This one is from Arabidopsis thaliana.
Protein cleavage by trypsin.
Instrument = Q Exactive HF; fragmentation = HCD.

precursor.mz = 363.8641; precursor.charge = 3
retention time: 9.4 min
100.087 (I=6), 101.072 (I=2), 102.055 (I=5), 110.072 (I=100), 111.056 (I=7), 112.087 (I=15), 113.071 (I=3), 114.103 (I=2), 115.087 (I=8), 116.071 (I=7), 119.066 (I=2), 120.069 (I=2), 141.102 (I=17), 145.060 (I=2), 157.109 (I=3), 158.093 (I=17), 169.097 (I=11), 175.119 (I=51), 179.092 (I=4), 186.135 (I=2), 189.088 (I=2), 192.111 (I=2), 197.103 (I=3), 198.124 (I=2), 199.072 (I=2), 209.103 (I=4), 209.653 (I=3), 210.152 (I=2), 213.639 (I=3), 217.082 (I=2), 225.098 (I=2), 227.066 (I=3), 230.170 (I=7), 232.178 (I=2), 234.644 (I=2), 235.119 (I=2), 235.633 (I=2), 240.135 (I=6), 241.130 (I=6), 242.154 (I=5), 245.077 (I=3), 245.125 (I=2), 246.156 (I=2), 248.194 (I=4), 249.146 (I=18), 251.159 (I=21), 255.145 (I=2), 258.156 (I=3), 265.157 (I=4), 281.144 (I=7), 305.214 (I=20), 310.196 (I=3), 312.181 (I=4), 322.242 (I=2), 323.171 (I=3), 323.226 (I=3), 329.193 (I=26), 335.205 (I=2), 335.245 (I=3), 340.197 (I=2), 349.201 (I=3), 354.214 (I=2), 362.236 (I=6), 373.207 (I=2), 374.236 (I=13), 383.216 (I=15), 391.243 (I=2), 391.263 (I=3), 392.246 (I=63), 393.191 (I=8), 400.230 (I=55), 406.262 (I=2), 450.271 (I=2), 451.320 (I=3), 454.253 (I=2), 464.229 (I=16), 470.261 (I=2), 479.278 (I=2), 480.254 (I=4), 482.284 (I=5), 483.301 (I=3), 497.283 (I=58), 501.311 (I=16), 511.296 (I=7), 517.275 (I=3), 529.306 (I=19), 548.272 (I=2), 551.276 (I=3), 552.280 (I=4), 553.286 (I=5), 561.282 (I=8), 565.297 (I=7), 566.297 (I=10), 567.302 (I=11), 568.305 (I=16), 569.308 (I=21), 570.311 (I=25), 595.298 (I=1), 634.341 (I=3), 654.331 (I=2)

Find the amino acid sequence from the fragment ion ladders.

Neutral mass 1088.570 Da (precursor m/z 363.8641, 3+).

y-ion ladder, read starting at the C-terminus, from H2O plus a proton (19.018):
y1 175.119: +156.101 = R
y3 393.191: +218.072 = a gap that fits A + M(+15.99), or M + S (order open)
y4 464.229: +71.038 = A
y5 561.282: +97.053 = P
Gap between the last y ion and the whole peptide (MH+): 528.30 = a gap that fits H + S, after taking off the terminal +304.21 (order open)

The b ions, taken from the N-terminus, build up from a proton (1.007):
b1 392.246: +391.239 = S with the terminal +304.21
b2 529.306: +137.060 = H

So far the sequence reads [TMTpro]-SHPA{218.072}R, with masses in place of the unread parts.

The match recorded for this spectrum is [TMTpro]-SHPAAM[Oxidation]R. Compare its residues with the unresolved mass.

218.072 = AM[Oxidation] (calculated 218.073)
Calculated mass 1088.572 Da; observed 1088.570 Da.

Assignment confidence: 0.98
Assignments:
ion	m/z
y1	175.119
y3	393.191
y4	464.229
y5	561.282
y5^2	281.144
b1	392.246
b2	529.306
b2^2	265.157
b4^2	349.201
y1-H2O	157.109
y1-NH3	158.093
y2-CH4SO	258.156
y3-CH4SO	329.193
y4-CH4SO	400.230
y5-CH4SO	497.283
y5-CH4SO^2	249.146
y6-CH4SO	634.341
b2-H2O	511.296
b4-H2O^2	340.197
a2	501.311
int PAA	240.135
immonium H	110.072
immonium R-NH3	112.087
intact tag	305.214